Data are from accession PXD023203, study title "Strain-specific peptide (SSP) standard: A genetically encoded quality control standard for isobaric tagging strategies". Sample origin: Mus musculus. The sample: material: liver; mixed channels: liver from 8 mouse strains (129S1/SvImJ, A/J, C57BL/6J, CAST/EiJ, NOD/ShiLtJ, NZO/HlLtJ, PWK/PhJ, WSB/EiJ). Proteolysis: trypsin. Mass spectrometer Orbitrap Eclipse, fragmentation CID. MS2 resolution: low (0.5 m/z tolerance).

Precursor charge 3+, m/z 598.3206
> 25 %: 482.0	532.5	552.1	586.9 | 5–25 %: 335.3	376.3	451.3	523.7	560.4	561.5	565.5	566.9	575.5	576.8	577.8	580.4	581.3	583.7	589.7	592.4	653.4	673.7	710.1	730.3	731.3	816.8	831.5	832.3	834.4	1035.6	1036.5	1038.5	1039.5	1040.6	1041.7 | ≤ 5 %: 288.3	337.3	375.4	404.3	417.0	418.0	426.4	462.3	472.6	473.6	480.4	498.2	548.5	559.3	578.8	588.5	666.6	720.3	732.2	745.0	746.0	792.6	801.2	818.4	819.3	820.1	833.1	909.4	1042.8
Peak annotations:
- 288.3: y2+
- 375.4: y3+
- 462.3: y4+
- 730.3: y7+
- 831.5: y8+
- 480.4: y9++
- 404.3: b1+
- 720.3: b5+
- 834.4: b6+
- 482.0: b7++
- 532.5: b8++
- 710.1: b12++
- 552.1: b9-H2O++
- 376.3: a1+
- 731.3: y7+ 13C
Top candidate: [+304.2071]-VTTGGNQTGPNSSIR (confidence 90%)
Formula: C67[13C]7H126N22[15N]2O27; Monoisotopic mass: 1791.9400 Da; Precursor error: -0.0 ppm; Share of listed intensity explained: 30%; Backbone bonds with an ion: 8 of 14; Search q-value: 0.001; Source protein: Mitochondrial antiviral-signaling protein (Mavs, Q8VCF0); Precursor neutral mass: 1791.940 Da